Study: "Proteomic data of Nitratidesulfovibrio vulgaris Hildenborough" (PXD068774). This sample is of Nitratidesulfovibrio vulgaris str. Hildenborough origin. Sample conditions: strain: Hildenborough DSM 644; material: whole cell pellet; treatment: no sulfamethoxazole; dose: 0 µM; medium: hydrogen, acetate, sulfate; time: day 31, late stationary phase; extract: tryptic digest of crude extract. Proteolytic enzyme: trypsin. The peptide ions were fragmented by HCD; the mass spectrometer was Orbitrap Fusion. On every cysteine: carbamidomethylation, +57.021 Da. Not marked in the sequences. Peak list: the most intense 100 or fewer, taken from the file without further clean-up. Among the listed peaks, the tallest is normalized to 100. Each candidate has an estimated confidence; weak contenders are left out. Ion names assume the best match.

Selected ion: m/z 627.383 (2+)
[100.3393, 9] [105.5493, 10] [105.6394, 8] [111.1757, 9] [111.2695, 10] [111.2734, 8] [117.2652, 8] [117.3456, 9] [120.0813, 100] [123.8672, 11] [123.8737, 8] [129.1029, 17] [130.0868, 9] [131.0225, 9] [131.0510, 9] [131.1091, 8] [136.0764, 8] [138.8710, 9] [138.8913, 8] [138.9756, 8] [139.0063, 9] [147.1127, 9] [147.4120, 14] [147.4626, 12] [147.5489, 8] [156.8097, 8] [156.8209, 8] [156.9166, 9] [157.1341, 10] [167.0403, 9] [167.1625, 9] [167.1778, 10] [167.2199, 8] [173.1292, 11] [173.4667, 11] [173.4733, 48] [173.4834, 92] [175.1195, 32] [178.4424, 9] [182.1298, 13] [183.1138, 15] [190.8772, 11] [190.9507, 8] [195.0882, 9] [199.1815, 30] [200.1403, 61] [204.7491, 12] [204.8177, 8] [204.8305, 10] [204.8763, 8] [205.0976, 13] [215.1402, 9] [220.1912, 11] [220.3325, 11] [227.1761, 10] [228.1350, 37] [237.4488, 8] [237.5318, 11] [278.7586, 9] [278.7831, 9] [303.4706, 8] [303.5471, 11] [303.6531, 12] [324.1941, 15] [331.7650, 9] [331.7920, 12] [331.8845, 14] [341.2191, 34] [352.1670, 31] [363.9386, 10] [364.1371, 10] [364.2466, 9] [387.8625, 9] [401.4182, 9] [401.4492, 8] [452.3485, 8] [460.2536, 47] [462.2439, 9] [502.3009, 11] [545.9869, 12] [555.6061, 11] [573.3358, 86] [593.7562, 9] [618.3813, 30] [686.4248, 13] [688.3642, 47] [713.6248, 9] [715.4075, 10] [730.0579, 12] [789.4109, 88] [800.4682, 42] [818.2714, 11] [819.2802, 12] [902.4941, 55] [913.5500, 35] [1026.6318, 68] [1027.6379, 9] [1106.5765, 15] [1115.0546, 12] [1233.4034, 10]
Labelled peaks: 147.1127 is y1, 460.2536 is y5, 573.3358 is y6, 686.4248 is y7, 800.4682 is y8, 913.5500 is y9, 1026.6318 is y10, 228.1350 is b2, 341.2191 is b3, 129.1029 is y1-H2O, 130.0868 is y1-NH3, 324.1941 is b3-NH3, 200.1403 is a2, 618.3813 is parent-H2O^2, 1027.6379 is y10 iso1
Peptide: QVLLNLLGNAAK (confidence 98%)
Elemental formula: C56H100N16O16
Monoisotopic mass: 1252.7503 Da
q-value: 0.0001
Source protein: histidine kinase (DVU_3269, Q726A4)
Residues: 555-566
Observed mass: 1252.751 Da
Residues whose order the peaks leave open: Q1-V2, G8-A11